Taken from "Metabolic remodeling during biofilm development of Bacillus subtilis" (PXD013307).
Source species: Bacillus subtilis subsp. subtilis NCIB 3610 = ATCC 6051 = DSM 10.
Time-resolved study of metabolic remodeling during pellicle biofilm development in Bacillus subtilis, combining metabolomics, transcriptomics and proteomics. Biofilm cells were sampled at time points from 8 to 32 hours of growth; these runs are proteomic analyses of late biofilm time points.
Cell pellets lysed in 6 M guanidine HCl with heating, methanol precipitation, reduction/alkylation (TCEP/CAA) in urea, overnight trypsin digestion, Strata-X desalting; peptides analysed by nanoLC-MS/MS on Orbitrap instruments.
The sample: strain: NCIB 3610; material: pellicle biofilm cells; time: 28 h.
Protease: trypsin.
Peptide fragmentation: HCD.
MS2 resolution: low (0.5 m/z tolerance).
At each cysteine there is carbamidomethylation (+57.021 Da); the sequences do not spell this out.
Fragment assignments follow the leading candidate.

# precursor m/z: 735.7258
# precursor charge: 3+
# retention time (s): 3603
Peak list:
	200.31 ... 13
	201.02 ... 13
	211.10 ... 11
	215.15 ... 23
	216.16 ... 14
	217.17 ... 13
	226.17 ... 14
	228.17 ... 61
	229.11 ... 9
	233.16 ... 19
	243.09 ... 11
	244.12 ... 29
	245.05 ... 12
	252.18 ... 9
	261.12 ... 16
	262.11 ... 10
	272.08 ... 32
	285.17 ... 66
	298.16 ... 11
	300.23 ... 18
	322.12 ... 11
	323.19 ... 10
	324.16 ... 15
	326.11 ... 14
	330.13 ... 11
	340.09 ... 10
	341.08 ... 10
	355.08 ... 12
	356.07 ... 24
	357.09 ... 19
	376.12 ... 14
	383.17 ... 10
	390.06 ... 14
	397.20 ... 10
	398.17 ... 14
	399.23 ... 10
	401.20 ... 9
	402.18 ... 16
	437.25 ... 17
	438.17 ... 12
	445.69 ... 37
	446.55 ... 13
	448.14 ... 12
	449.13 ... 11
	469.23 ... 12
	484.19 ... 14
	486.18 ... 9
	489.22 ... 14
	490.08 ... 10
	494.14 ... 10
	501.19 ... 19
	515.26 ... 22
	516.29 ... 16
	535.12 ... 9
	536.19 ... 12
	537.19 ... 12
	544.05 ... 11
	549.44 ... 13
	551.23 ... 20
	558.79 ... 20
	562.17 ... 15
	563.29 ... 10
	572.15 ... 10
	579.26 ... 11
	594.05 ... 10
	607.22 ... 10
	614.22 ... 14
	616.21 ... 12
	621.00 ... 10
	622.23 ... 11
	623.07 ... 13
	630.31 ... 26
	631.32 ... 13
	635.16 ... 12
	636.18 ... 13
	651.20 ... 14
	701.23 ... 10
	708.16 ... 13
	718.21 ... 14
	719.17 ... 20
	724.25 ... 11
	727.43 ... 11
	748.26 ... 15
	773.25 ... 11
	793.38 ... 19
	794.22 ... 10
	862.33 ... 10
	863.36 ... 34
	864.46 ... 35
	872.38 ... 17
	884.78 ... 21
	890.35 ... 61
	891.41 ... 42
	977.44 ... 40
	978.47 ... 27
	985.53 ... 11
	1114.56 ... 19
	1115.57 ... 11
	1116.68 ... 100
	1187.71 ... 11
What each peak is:
272.08: a2
285.17: y2-18
383.17: b3-18
401.20: b3
402.18: y3
445.69: y7^2+
484.19: b4-18
515.26: y4
630.31: y5
793.38: y6
794.22: y6 isotope
872.38: y7-18
890.35: y7
891.41: y7 isotope
977.44: y8
978.47: y8 isotope
Rank 1: WLTTLTLDNGLSPYDIVQR, probability 99%
PTMs: none | Chemical formula: C100H157N25O31 | Theoretical neutral mass: 2204.1477 Da | Bond coverage: 7 of 18 | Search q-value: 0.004 | Source protein: Putative pyridoxal phosphate-dependent aminotransferase EpsN (epsN, Q795J3) | Protein positions: 289-307 | Organism: Bacillus subtilis